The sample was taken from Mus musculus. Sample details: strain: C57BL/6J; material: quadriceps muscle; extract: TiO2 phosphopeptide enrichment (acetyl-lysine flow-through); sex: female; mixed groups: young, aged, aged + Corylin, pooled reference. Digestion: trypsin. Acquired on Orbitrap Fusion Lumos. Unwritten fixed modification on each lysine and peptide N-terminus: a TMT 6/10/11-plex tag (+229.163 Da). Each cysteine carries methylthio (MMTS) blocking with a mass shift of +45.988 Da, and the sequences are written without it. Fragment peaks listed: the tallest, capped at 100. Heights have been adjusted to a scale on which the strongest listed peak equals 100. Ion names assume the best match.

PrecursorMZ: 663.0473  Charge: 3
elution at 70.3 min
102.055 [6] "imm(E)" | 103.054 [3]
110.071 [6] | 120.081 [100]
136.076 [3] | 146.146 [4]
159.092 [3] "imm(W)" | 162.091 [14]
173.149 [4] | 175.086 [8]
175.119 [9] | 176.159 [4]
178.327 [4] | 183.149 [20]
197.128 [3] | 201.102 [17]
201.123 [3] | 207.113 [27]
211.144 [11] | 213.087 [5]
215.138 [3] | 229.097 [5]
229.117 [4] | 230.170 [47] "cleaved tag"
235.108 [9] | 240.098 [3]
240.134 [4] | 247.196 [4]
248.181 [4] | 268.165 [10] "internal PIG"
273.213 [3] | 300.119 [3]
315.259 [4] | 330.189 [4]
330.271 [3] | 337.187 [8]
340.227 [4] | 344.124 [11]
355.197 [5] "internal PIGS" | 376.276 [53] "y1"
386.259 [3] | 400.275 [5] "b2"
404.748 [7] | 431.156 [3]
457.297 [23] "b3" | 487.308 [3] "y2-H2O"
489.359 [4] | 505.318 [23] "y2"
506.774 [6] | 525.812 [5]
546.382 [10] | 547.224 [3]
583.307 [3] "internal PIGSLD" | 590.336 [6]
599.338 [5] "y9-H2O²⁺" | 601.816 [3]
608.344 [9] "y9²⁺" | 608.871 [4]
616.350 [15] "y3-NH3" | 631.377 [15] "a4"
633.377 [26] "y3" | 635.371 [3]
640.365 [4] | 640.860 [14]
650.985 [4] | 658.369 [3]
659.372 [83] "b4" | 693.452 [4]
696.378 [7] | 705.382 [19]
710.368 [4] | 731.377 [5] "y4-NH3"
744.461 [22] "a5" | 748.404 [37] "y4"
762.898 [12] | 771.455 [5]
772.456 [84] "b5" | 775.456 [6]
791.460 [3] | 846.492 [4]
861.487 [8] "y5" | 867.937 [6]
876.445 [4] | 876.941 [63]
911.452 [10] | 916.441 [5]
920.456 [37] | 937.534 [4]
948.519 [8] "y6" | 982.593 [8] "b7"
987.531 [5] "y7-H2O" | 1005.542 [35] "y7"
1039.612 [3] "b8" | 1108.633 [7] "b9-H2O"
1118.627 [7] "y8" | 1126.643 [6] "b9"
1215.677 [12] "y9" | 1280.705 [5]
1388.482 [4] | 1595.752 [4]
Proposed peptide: GIGW[Oxidation]IPIGSLDQEK - strong, 90%
PTMs: oxidation on W4
Elemental formula: C85[13C]8H149N19[15N]2O26
Matched intensity: 49%
Source protein: Nebulin (Neb, A0A571BF58)
Location: 1197-1210
Order taken from the database: G1-I2